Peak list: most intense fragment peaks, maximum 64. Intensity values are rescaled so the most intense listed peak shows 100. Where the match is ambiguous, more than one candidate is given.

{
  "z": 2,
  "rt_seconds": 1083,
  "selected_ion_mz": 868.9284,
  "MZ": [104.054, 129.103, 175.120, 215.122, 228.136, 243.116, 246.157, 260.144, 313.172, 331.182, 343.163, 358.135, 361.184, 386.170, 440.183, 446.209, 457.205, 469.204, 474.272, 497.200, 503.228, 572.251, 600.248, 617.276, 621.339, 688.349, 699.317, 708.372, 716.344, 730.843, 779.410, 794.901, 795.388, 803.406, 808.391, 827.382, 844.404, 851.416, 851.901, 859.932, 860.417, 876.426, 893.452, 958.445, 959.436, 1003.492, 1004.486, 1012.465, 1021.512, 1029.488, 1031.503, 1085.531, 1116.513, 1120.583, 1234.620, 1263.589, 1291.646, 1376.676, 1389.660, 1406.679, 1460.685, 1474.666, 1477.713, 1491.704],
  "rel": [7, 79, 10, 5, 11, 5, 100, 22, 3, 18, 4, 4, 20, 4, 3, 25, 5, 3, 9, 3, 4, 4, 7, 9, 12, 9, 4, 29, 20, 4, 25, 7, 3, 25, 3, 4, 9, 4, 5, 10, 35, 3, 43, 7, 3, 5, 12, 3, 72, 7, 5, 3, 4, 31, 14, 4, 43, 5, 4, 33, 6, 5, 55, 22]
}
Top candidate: MKADGNVQNASFIDAR
Est. probability: 99%
Close rivals: -
Modified residues: none; Elemental formula: C72H117N23O25S; Mass error: +6.4 ppm; Bonds covered: 15 of 15; Precursor neutral mass: 1735.842 Da; Order taken from the database: none
Peak annotations: 246.157 y2, 1021.512 y9, 1477.713 y14, 1291.646 y12, 893.452 y8, 860.417 precursor-17^2+, 1406.679 y13, 1120.583 y10, 708.372 y6, 803.406 y15^2+, 779.410 y7, 446.209 b4, 1491.704 b14, 260.144 b2, 716.344 b7, 361.184 y3, 331.182 b3, 1234.620 y11, 1004.486 y9-17, 621.339 y5, 228.136 internal VQ, 175.120 y1, 844.404 b8, 474.272 y4, 688.349 a7, 617.276 b6, 104.054 imm. M, 958.445 b9, 600.248 b6-17, 1029.488 b10, 794.901 y15-17^2+, 1460.685 y14-17, 1376.676 b13, 1474.666 b14-17, 1003.492 y9-18, 243.116 b2-17, 699.317 b7-17, 1263.589 b12, 1116.513 b11, 1389.660 y13-17, 730.843 y14-17^2+, 503.228 b5, 358.135 internal ADGN, 827.382 b8-17, 386.170 internal DGNV, 1012.465 b10-17, 313.172 b3-18, 876.426 y8-17

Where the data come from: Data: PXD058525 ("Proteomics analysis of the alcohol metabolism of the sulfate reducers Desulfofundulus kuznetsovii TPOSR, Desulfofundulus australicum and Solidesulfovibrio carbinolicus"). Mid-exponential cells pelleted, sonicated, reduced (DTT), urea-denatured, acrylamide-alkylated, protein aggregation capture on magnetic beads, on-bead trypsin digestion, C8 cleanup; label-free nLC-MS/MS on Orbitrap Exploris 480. The sample: material: cells; genotype: wild type; treatment: electron donor: ethanol; dose: 20 mM; medium: sulfate basal medium with cobalt and vitamin B12; time: mid-exponential phase. Cleaved with trypsin. Acquired on Orbitrap Exploris 480 with HCD.